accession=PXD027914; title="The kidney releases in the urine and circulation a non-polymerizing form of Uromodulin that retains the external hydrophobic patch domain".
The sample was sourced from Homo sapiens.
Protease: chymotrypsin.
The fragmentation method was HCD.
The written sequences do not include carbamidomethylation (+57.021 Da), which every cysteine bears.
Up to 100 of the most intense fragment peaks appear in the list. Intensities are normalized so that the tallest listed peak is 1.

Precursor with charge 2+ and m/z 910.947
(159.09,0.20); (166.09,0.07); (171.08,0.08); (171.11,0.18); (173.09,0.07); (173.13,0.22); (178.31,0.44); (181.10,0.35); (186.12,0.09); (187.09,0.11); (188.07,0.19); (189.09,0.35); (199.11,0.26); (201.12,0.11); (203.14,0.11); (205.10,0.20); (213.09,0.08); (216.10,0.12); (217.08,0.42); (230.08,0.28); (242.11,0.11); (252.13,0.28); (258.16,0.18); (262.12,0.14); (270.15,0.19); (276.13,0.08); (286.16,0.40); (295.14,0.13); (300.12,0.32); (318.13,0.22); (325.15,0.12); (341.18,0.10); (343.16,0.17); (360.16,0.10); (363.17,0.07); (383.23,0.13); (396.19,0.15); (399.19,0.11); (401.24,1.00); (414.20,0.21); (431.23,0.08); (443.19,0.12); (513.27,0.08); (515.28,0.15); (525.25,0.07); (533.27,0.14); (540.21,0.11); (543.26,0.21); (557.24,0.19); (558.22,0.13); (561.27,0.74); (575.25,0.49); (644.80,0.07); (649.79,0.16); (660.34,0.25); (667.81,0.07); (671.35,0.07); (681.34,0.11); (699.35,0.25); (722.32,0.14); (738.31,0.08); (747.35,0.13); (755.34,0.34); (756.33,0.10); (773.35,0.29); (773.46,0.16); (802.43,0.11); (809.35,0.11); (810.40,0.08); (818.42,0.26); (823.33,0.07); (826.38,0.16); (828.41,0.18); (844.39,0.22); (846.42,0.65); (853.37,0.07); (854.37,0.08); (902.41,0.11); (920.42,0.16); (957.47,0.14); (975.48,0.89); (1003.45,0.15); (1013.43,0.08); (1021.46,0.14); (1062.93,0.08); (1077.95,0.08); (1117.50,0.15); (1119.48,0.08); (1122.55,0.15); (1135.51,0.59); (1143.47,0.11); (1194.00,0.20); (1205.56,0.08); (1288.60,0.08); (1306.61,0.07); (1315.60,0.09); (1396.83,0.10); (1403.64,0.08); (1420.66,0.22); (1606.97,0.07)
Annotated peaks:
y(2) +AL: 203.14
y(4) +PT: 401.24
y(5) +N: 515.28
y(9): 975.48
y(10) +F: 1122.55
b(2) +VW: 286.16
b(7): 699.35
b(8) +F: 846.42
b(11) +PDF: 1205.56
b(12) +T: 1306.61
b(13) +N: 1420.66
y(4)-H2O: 383.23
y(9)-H2O: 957.47
b(7)-H2O: 681.34
b(8)-H2O: 828.41
b(12)-H2O: 1288.60
b(13)-NH3: 1403.64
a(2): 258.16
a(7): 671.35
a(8): 818.42
PGS internal: 242.11
PTA-H2O internal: 252.13
PTA internal: 270.15
PGST internal: 343.16
FPD internal: 360.16
FTN internal: 363.17
TNPT internal: 414.20
PGSTAF internal: 561.27
PDFTN internal: 575.25
immonium W: 159.09
Peptide: VWPGSTAFPDFTNPTAL (strong)
PTMs: none; Elemental formula: C86H121N19O25; Theoretical neutral mass: 1819.8781 Da; Bond coverage: 7 of 16; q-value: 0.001; Cleavage: one end was not made by the enzyme